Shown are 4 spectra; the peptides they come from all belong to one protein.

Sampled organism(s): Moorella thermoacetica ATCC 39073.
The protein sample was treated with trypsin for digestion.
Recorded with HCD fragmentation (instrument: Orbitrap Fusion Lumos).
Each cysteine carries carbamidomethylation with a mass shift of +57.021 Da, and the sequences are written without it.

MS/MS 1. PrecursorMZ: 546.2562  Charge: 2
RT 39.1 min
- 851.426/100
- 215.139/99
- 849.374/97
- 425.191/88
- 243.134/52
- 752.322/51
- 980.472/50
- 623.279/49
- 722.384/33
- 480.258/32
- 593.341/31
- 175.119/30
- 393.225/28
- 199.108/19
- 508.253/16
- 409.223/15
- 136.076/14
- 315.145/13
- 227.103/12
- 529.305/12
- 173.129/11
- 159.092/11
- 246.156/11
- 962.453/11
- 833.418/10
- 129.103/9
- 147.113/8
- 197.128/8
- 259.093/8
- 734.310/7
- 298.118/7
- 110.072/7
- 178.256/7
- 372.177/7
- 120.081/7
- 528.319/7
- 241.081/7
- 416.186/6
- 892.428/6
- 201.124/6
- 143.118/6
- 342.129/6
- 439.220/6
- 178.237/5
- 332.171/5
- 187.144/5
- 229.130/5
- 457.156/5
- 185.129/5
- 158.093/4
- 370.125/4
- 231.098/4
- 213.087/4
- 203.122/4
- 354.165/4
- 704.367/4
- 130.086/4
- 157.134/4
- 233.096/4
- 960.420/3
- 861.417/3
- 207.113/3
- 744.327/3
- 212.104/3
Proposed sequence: LEPEDDFAR [99%]
Fragment matches: 120.081 = F immonium; 158.093 = y1-NH3; 175.119 = y1; 199.108 = internal EP-CO; 215.139 = a2; 227.103 = internal EP; 229.130 = y2-NH3; 243.134 = b2; 246.156 = y2; 342.129 = internal PED; 393.225 = y3; 416.186 = y7-H2O(2+); 425.191 = y7(2+); 457.156 = internal PEDD; 508.253 = y4; 623.279 = y5; 734.310 = y6-H2O; 752.322 = y6; 849.374 = y7

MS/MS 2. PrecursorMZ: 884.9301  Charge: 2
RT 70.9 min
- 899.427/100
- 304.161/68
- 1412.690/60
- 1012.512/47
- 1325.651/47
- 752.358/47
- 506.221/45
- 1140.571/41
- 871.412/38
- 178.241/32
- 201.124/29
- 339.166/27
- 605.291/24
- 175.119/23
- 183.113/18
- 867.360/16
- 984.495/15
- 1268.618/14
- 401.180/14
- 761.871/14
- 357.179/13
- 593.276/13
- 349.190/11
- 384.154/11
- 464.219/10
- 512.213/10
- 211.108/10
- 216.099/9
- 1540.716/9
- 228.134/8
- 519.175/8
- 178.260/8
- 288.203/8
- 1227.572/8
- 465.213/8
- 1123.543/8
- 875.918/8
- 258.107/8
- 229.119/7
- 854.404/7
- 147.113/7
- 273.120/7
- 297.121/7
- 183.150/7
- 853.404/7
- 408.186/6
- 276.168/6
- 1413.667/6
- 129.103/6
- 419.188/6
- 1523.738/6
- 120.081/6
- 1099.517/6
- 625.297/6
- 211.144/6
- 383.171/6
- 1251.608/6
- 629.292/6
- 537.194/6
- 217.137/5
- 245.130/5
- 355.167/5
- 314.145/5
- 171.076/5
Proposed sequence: EVQSGQQIFFVSDER [99%]
Fragment matches: 120.081 = F immonium; 175.119 = y1; 201.124 = a2; 211.108 = b2-H2O; 216.099 = internal QS; 228.134 = internal VQ; 229.119 = b2; 273.120 = internal QSG; 304.161 = y2; 314.145 = internal GQQ; 339.166 = b3-H2O; 357.179 = b3; 401.180 = y3-H2O; 419.188 = y3; 506.221 = y4; 605.291 = y5; 629.292 = b6; 752.358 = y6; 761.871 = y13-H2O(2+); 853.404 = b8-NH3; 875.918 = precursor-H2O(2+); 899.427 = y7; 1012.512 = y8; 1123.543 = y9-NH3; 1140.571 = y9; 1251.608 = y10-NH3; 1268.618 = y10; 1325.651 = y11; 1412.690 = y12

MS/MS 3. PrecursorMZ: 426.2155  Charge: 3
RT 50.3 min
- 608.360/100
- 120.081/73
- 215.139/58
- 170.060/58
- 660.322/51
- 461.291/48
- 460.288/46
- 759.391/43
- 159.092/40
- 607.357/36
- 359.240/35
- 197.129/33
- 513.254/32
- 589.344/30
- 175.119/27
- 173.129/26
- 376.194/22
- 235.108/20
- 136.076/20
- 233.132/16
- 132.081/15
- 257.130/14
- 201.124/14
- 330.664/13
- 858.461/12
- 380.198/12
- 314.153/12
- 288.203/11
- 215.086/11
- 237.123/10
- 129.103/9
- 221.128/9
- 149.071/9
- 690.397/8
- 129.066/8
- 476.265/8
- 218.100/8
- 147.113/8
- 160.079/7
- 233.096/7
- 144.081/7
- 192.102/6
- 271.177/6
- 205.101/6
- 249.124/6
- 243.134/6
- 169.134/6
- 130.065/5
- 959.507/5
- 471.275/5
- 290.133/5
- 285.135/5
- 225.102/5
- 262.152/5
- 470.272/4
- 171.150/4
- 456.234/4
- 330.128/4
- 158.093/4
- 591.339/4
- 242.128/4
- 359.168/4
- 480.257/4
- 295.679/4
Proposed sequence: WMTVVFHNSR [99%]
Fragment matches: 120.081 = F immonium; 158.093 = y1-NH3; 159.092 = W immonium; 175.119 = y1; 257.130 = y4(2+); 262.152 = y2; 290.133 = a2; 330.664 = y5(2+); 359.168 = y3-NH3; 376.194 = y3; 380.198 = y6(2+); 480.257 = y8(2+); 513.254 = y4; 660.322 = y5; 759.391 = y6; 858.461 = y7; 959.507 = y8

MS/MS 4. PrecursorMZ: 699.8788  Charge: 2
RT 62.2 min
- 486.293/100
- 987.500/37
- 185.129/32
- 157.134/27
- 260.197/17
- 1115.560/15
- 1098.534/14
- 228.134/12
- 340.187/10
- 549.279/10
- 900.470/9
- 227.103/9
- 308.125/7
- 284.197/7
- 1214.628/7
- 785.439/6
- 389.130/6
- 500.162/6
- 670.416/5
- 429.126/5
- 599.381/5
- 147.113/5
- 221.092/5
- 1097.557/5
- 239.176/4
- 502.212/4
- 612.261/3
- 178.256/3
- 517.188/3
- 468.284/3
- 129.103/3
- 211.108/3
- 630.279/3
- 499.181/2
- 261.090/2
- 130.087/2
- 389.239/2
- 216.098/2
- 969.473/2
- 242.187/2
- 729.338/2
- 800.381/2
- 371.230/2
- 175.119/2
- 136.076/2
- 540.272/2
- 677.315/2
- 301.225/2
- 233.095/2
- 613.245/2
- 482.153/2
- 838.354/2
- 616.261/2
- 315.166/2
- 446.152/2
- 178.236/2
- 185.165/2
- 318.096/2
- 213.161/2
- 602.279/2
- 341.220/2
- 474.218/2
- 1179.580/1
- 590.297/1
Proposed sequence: ALVQSDDAIPELK [99%]
Fragment matches: 129.103 = y1-H2O; 130.087 = y1-NH3; 147.113 = y1; 157.134 = a2; 185.129 = b2; 185.165 = internal LV-CO; 213.161 = internal LV; 216.098 = internal QS; 227.103 = internal PE; 228.134 = internal VQ; 242.187 = y2-H2O; 260.197 = y2; 284.197 = b3; 315.166 = internal VQS; 318.096 = internal SDD; 340.187 = internal IPE; 341.220 = internal LVQ; 371.230 = y3-H2O; 389.130 = internal SDDA; 389.239 = y3; 446.152 = internal QSDD; 468.284 = y4-H2O; 486.293 = y4; 549.279 = y10-H2O(2+); 599.381 = y5; 670.416 = y6; 729.338 = b7; 785.439 = y7; 800.381 = b8; 900.470 = y8; 987.500 = y9; 1097.557 = y10-H2O; 1098.534 = y10-NH3; 1115.560 = y10; 1214.628 = y11

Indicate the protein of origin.
DNA methylase N-4/N-6 (Moth_0639, Q2RKS2).

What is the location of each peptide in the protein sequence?
LEPEDDFAR (17-25), WMTVVFHNSR (531-540), EVQSGQQIFFVSDER (692-706), ALVQSDDAIPELK (732-744).

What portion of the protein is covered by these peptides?
Coverage = 47/852 residues = 6%.